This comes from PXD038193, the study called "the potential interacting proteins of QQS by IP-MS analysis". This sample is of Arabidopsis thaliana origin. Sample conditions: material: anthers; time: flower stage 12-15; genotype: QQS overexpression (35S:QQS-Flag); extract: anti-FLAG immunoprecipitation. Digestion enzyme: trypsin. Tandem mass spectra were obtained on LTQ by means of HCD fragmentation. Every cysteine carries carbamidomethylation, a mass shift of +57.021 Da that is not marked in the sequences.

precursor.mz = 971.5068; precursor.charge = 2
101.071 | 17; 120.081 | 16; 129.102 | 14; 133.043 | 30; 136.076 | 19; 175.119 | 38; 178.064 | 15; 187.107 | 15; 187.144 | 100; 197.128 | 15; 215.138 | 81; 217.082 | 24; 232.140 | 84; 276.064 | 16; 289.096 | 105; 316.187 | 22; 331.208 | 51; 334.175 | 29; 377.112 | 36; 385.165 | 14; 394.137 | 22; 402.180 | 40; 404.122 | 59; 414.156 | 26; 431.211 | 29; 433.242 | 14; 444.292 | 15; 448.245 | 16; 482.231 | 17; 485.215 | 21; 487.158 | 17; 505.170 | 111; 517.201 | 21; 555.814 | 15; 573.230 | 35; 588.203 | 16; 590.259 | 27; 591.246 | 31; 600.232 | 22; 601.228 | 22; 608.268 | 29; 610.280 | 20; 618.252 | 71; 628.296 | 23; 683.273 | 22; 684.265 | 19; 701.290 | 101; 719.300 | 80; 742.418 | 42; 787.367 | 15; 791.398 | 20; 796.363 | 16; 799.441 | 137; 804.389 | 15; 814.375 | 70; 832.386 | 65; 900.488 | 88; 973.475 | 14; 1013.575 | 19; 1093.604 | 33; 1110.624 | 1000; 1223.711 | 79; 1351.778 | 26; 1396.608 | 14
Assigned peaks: 175.119 is y1, 232.140 is y2, 331.208 is y3, 444.292 is y4, 742.418 is y7, 799.441 is y8, 900.488 is y9, 1013.575 is y10, 1110.624 is y11, 555.814 is y11^2, 1223.711 is y12, 1351.778 is y13, 215.138 is b2, 316.187 is b3, 431.211 is b4, 591.246 is b5, 719.300 is b6, 832.386 is b7, 1093.604 is y11-17, 197.128 is b2-18, 573.230 is b5-18, 701.290 is b6-18, 814.375 is b7-18, 187.144 is a2, 804.389 is a7, 217.082 is internal-TD, 276.064 is internal-DC, 289.096 is internal-CQ, 377.112 is internal-TDC, 402.180 is internal-CQI, 404.122 is internal-DCQ, 505.170 is internal-TDCQ, 101.071 is imm(Q), 133.043 is imm(C(cam))
Peptide call: TITDCQIPLTGPNSIVGR
Probability correct: 0.99
Share of listed intensity explained: 81%; Bond coverage: 14 of 17; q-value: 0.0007; Protein: Superoxide dismutase [Cu-Zn] 1 (CSD1, P24704); Residues: 97-114; Observed mass: 1940.999 Da; Peptide ends: one end was not made by the enzyme; Stretches of unproven order: T1-I2, P12-S14